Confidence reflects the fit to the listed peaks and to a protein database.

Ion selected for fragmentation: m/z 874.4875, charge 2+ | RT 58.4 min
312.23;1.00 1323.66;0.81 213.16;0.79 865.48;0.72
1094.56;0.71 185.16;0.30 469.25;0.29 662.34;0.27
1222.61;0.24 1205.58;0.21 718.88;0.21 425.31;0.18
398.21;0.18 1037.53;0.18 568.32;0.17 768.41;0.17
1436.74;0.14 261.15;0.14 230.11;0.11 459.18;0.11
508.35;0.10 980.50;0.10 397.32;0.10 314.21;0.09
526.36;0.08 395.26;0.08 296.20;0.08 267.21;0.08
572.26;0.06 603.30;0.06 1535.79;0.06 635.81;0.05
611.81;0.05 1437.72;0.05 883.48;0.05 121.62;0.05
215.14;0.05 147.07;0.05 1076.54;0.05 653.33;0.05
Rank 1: IVVITQGGDPTVVAHGGK (confidence 99%)
Theoretical neutral mass: 1746.9628 Da; Mass error: -1.4 ppm; Bonds covered: 12 of 17; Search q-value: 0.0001; Protein match: Adenosine kinase (AXG93_48s1130, A0A176VX86); Residues: 265-282; Neutral mass: 1746.960 Da
Ions assigned: y3 = 261.15, y4 = 398.21, y5 = 469.25, y6 = 568.32, y9 = 865.48, y10 = 980.50, y11 = 1037.53, y12 = 1094.56, y13 = 1222.61, y13²⁺ = 611.81, y14 = 1323.66, y14²⁺ = 662.34, y15 = 1436.74, y15²⁺ = 718.88, y16²⁺ = 768.41, b2 = 213.16, b3 = 312.23, b4 = 425.31, b5 = 526.36, b9 = 883.48, y12-H2O = 1076.54, y13-NH3 = 1205.58, y13-NH3²⁺ = 603.30, y14-H2O²⁺ = 653.33, b5-H2O = 508.35, a2 = 185.16, a4 = 397.32, internal-IT = 215.14, internal-TQ = 230.11, internal-VIT-H2O = 296.20, internal-VIT = 314.21

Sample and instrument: Species sampled: Marchantia polymorpha. Sample conditions: run type: fraction series; material: thallus with rhizoids; pooled conditions: Tak-1, Tak-2, Mpfer-1, Mpmri-1; extract: strong cation exchange fractionation; fraction: SCX fraction 7. Proteolysis was carried out with trypsin. Fragment spectra were generated by HCD and measured on Q Exactive Plus.